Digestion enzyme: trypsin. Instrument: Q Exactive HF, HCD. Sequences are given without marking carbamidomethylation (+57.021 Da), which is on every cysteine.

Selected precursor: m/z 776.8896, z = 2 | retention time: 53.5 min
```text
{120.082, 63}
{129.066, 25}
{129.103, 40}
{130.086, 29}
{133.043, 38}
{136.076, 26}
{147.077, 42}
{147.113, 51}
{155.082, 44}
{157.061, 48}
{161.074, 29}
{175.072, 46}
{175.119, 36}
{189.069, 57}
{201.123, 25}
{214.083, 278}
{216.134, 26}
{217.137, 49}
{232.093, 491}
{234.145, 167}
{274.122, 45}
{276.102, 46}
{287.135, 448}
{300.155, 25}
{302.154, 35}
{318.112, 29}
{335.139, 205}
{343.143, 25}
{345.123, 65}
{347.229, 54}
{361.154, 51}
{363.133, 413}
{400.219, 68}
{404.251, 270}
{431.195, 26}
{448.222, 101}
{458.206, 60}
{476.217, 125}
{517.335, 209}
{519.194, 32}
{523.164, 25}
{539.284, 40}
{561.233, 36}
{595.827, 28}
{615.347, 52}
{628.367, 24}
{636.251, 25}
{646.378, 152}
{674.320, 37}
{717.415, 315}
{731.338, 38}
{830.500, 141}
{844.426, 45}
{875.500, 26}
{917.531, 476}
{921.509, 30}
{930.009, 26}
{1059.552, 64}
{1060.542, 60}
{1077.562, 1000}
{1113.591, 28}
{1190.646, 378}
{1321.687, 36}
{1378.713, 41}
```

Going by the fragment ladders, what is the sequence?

With a charge of 2+, the precursor at m/z 776.8896 amounts to 1551.765 Da as a neutral molecule.

Stepping through the y ions from the C-terminus, beginning from water plus a proton (19.018):
y1 147.113: +128.095 = K
y2 234.145: +87.032 = S
y3 347.229: +113.084 = L/I
y4 404.251: +57.022 = G
y5 517.335: +113.084 = L/I
y6 646.378: +129.043 = E
y7 717.415: +71.037 = A
y8 830.500: +113.085 = L/I
y9 917.531: +87.031 = S
y10 1077.562: +160.031 = C(+57.02)
y11 1190.646: +113.084 = L/I
y12 1321.687: +131.041 = M
y13 1378.713: +57.026 = G
How far from the last y ion to MH+? 174.06 = perhaps S + S

b ladder (N-terminus first), start = proton (1.007):
b2 175.072: +174.065 = perhaps S + S
b3 232.093: +57.021 = G
b4 363.133: +131.040 = M
b5 476.217: +113.084 = L/I
b6 636.251: +160.034 = C(+57.02)

Reading, N- to C-terminus: <gap 174.065>GMLCSLAELGLSK (unresolved stretches are given as masses). L is written for L/I.

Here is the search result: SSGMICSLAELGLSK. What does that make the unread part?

- SS: calculated 174.064, observed 174.065
Total: 1551.764 Da calculated, 1551.765 Da from the precursor.

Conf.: very high, 99%
What each peak is:
1077.562 → y10
232.093 → b3
917.531 → y9
363.133 → b4
1190.646 → y11
717.415 → y7
214.083 → b3-H2O
404.251 → y4
517.335 → y5
335.139 → a4
234.145 → y2
646.378 → y6
830.500 → y8
476.217 → b5
448.222 → a5
345.123 → b4-H2O
1059.552 → y10-H2O
458.206 → b5-H2O
1060.542 → y10-NH3
189.069 → internal-GM
347.229 → y3
361.154 → internal-ICS
147.113 → y1
157.061 → b2-H2O
276.102 → internal-SGM
175.072 → b2
274.122 → internal-IC
147.077 → a2
1378.713 → y13
539.284 → y10²⁺
129.103 → y1-H2O
133.043 → imm(C(cam))
1321.687 → y12
302.154 → internal-GMI
161.074 → internal-GM-CO
130.086 → y1-NH3
595.827 → y11²⁺
216.134 → y2-H2O
636.251 → b6
300.155 → internal-ELG
343.143 → internal-ICS-H2O
201.123 → internal-SL
628.367 → y6-H2O